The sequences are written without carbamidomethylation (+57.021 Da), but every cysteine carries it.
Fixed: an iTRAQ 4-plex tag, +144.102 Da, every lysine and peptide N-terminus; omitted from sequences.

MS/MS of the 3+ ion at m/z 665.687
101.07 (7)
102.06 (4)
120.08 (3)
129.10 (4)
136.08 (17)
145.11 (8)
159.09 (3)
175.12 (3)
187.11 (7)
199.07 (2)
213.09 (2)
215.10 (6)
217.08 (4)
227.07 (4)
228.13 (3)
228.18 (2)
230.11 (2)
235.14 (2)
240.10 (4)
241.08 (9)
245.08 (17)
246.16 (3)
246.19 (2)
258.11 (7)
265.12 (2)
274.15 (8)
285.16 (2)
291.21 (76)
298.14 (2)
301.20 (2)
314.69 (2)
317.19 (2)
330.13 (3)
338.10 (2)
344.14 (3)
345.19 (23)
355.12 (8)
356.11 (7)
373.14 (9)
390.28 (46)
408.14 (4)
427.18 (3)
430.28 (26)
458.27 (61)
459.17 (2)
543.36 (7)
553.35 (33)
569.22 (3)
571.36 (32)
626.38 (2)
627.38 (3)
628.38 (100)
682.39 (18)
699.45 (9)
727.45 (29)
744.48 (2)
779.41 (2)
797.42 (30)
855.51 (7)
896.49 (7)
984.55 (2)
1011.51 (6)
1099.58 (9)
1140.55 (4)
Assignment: EALLGVQEDVDEYVK (very high)
Mods: only the fixed ones; Calculated mass: 1994.0452 Da; Share of listed intensity explained: 91%; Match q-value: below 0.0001; Protein: Reticulocalbin-2 (Rcn2, Q8BP92); Location: 45-59; Neutral mass: 1994.039 Da
Peak labels: 291.21 (y1), 390.28 (y2), 553.35 (y3), 682.39 (y4), 797.42 (y5), 896.49 (y6), 1011.51 (y7), 1140.55 (y8), 274.15 (b1), 345.19 (b2), 458.27 (b3), 571.36 (b4), 628.38 (b5), 727.45 (b6), 855.51 (b7), 984.55 (b8), 1099.58 (b9), 779.41 (y5-H2O), 246.16 (a1), 317.19 (a2), 430.28 (a3), 543.36 (a4), 699.45 (a6), 187.11 (internal DV-CO), 215.10 (internal DV), 217.08 (internal ED-CO), 227.07 (internal ED-H2O), 228.13 (internal VQ), 230.11 (internal QE-CO), 240.10 (internal QE-H2O), 245.08 (internal ED), 258.11 (internal QE), 285.16 (internal GVQ), 330.13 (internal DVD), 344.14 (internal EDV), 355.12 (internal QED-H2O), 373.14 (internal QED), 408.14 (internal DEY), 459.17 (internal EDVD), 101.07 (imm Q), 102.06 (imm E), 136.08 (imm Y), 145.11 (tag ion)

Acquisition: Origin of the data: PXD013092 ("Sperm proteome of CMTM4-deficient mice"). Sample: Mus musculus. Conditions of this sample: material: sperm; itraq mix: Cmtm4 knockout and wild type. Protease used: trypsin. The mass spectrometer used for acquisition was Q Exactive.